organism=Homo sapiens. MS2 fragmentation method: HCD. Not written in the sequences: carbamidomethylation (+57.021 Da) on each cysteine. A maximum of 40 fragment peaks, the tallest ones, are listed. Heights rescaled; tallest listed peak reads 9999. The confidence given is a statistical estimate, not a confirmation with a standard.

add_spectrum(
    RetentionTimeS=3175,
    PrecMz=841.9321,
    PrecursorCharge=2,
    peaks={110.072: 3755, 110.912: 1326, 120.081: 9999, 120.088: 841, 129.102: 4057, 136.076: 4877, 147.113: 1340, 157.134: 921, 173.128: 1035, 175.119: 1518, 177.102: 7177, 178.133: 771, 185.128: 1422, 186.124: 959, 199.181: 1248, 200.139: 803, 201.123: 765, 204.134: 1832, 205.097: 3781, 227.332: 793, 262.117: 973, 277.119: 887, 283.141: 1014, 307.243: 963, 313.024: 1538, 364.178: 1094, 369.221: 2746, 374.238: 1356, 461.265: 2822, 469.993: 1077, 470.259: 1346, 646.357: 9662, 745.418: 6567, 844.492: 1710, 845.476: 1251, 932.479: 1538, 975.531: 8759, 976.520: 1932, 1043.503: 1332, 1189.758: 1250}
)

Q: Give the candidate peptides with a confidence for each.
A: GFEFNIMVVGQSGLGK
Confidence in the match: high

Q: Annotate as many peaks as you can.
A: 120.081 [immonium F]; 129.102 [y1-H2O]; 147.113 [y1]; 177.102 [a2]; 186.124 [y2-H2O]; 204.134 [y2]; 205.097 [b2]; 262.117 [int(FN)]; 277.119 [int(FE)]; 374.238 [y4]; 461.265 [y5]; 646.357 [y7]; 745.418 [y8]; 844.492 [y9]; 975.531 [y10]

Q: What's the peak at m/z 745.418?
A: Assignment for m/z 745.418: y8, i.e. the last 8 residues (VGQSGLGK), charge 1+.

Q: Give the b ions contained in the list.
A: b2.

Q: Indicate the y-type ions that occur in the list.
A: y1, y2, y4, y5, y7, y8, y9 and y10.